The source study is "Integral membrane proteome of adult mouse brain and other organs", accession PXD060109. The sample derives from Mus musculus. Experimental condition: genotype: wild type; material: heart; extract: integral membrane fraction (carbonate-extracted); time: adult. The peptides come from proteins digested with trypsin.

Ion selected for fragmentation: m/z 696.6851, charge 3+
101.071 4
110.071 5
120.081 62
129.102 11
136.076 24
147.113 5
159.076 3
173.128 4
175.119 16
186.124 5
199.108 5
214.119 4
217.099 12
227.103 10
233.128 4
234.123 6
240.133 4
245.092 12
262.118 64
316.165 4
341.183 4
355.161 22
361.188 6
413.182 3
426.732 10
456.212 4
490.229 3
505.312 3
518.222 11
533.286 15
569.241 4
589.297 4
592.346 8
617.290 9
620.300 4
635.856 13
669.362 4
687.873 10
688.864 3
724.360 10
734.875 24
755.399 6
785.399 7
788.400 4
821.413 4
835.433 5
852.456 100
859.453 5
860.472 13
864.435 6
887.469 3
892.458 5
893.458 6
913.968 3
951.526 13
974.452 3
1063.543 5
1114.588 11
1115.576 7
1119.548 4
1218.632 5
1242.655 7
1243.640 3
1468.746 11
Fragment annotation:
ion	m/z
y1 +K	147.113
y4 +TTR	505.312
y5 +S	592.346
y6 +Y	755.399
y7 +P	852.456
y7²⁺	426.732
y8 +V	951.526
y9 +Y	1114.588
y10 +Q	1242.655
y12 +PE	1468.746
y12²⁺	734.875
y13²⁺ +T	785.399
y15²⁺ +SA	864.435
y16²⁺ +V	913.968
b2 +FN	262.118
b3 +V	361.188
b6 +SAT	620.300
b9 +PEQ	974.452
y1-H2O	129.102
y7-NH3	835.433
b2-NH3	245.092
a2	234.123
int(SA)	159.076
int(NV-CO)	186.124
int(TP)	199.108
int(NV)	214.119
int(PE)	227.103
int(PEQ)	355.161
int(TPEQ)	456.212
int(PEQY)	518.222
int(PEQYV)	617.290
imm. Q	101.071
imm. F	120.081
imm. Y	136.076
First choice: FNVSATPEQYVPYSTTRK (very strong)
Mods: none
Monoisotopic mass: 2087.0324 Da
Error: +0.5 ppm
Share of listed intensity explained: 73%
Protein: NADH dehydrogenase [ubiquinone] 1 alpha subcomplex subunit 12 (Ndufa12, Q7TMF3)
Taxon: Mus musculus
Observed mass: 2087.033 Da